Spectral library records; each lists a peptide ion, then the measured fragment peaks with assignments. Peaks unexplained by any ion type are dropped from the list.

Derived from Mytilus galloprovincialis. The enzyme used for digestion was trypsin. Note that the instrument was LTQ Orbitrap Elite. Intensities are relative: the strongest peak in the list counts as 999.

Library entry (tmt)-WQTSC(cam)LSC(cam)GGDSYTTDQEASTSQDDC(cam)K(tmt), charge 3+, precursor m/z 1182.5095
> 133.043 / 199 "Imm-C(cam)"
> 136.076 / 394 "Imm-Y"
> 230.170 / 931 "tag ion"
> 275.081 / 134 "int. C(cam)GG"
> 376.276 / 204 "y1"
> 416.250 / 241 "b1"
> 536.307 / 561 "y2"
> 544.309 / 331 "b2"
> 645.353 / 323 "b3"
> 651.333 / 389 "y3"
> 732.387 / 686 "b4"
> 766.358 / 274 "y4"
> 864.419 / 557 "a5"
> 892.416 / 560 "b5"
> 894.414 / 276 "y5"
> 977.503 / 334 "a6"
> 981.454 / 393 "y6"
> 1005.498 / 999 "b6"
> 1169.523 / 450 "y8"
> 1568.658 / 481 "b12"
Estimated probability: 99%

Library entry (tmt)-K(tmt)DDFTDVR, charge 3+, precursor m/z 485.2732
> 112.087 / 21 "Imm-R-NH3"
> 120.081 / 70 "Imm-F"
> 158.092 / 114 "y1-NH3"
> 175.119 / 395 "y1"
> 230.170 / 345 "tag ion"
> 257.161 / 87 "y2-NH3"
> 274.187 / 999 "y2"
> 351.730 / 24 "b2 2+"
> 364.151 / 18 "int. DFT"
> 372.187 / 20 "y3-NH3"
> 482.776 / 18 "b4 2+"
> 637.329 / 95 "y5"
> 752.360 / 62 "y6"
> 817.480 / 207 "b3"
> 1180.626 / 145 "b6"
Estimated probability: 95%

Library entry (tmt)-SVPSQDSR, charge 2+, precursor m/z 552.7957
> 101.070 / 69 "Imm-Q"
> 112.087 / 63 "Imm-R-NH3"
> 175.119 / 290 "y1"
> 230.170 / 370 "tag ion"
> 244.141 / 34 "y2-H2O"
> 245.124 / 155 "y2-NH3"
> 262.151 / 999 "y2"
> 289.207 / 139 "a1"
> 295.140 / 84 "int. PSQ-H2O"
> 313.150 / 70 "int. PSQ"
> 317.202 / 498 "b1"
> 331.125 / 66 "int. SQD"
> 360.151 / 40 "y3-NH3"
> 377.178 / 38 "y3"
> 388.276 / 291 "a2"
> 398.261 / 52 "b2-H2O"
> 416.271 / 445 "b2"
> 428.177 / 111 "int. PSQD"
> 488.210 / 37 "y4-NH3"
> 572.360 / 40 "a4"
> 582.346 / 49 "b4-H2O"
> 592.268 / 30 "y5"
> 600.354 / 87 "b4"
> 671.311 / 36 "y6-H2O"
> 672.294 / 111 "y6-NH3"
> 689.320 / 272 "y6"
> 788.388 / 49 "y7"
> 843.442 / 138 "b6"
Estimated probability: 99%

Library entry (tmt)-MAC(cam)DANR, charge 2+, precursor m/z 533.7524
> 112.087 / 60 "Imm-R-NH3"
> 133.043 / 127 "Imm-C(cam)"
> 158.093 / 140 "y1-NH3"
> 175.119 / 622 "y1"
> 230.171 / 869 "tag ion"
> 272.136 / 171 "y2-NH3"
> 289.163 / 54 "y2"
> 333.216 / 127 "a1"
> 343.174 / 82 "y3-NH3"
> 347.102 / 308 "int. AC(cam)D"
> 360.200 / 659 "y3"
> 361.212 / 342 "b1"
> 418.141 / 60 "int. AC(cam)DA"
> 432.248 / 316 "b2"
> 458.200 / 53 "y4-NH3"
> 564.285 / 67 "a3"
> 592.280 / 147 "b3"
> 706.294 / 213 "y6"
> 707.306 / 999 "b4"
> 778.344 / 157 "b5"
> 1066.500 / 247 "precursor"
Estimated probability: 99%

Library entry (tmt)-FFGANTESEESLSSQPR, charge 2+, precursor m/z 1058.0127
> 120.081 / 70 "Imm-F"
> 175.119 / 90 "y1"
> 230.170 / 999 "tag ion"
> 255.145 / 231 "y2-NH3"
> 272.172 / 133 "y2"
> 349.244 / 259 "a1"
> 377.238 / 222 "b1"
> 496.312 / 96 "a2"
> 524.307 / 98 "b2"
> 581.328 / 159 "b3"
> 624.369 / 115 "a4"
> 652.361 / 139 "b4"
> 766.407 / 111 "b5"
> 774.406 / 117 "y7"
> 903.446 / 102 "y8"
> 996.490 / 88 "b7"
> 1248.559 / 106 "y11"
> 1445.651 / 103 "y13-H2O"
> 1463.652 / 80 "y13"
> 1591.713 / 106 "y15"
Estimated probability: 99%